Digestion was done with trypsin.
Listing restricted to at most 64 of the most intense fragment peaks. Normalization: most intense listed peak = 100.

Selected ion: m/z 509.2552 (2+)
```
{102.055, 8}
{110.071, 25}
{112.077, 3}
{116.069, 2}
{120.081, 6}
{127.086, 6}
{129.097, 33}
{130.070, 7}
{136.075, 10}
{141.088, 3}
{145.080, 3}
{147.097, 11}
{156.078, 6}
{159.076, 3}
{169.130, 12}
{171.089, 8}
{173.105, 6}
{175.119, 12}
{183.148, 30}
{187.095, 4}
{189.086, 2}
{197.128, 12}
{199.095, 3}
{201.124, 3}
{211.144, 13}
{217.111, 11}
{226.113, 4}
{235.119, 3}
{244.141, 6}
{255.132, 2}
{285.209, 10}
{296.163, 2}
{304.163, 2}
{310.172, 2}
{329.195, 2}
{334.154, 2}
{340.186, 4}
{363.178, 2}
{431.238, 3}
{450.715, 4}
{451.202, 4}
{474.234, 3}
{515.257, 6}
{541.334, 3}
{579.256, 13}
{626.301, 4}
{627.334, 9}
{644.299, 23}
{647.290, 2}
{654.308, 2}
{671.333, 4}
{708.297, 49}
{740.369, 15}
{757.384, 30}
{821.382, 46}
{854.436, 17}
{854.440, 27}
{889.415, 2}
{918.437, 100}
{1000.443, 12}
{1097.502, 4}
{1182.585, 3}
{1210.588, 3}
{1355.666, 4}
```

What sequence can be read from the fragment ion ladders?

With m/z 509.2552 and charge 2+, the precursor has a neutral mass of 1016.496 Da.

y ladder (C-terminus first), start = water + proton (19.018):
y1 175.119: +156.101 = R
y2 304.163: +129.044 = E
y3 451.202: +147.039 = M(+15.99)
y4 579.256: +128.054 = Q
y5 708.297: +129.041 = E
y6 821.382: +113.085 = L/I
y7 918.437: +97.055 = P
Gap between the last y ion and the whole peptide (MH+): 99.07 = V

Match: VPLEQM[+15.9949]ER, calculated mass 1016.496 Da. The ladders do not distinguish L from I.

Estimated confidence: 99%
Annotated peaks: y1 = 175.119, y2 = 304.163, y3 = 451.202, y4 = 579.256, y5 = 708.297, y6 = 821.382, y7 = 918.437, b2 = 197.128, y4-CH4SO = 515.257, y5-CH4SO = 644.299, y6-CH4SO = 757.384, y7-CH4SO = 854.436, y7-H2O^2 = 450.715, int(PLE) = 340.186, immonium E = 102.055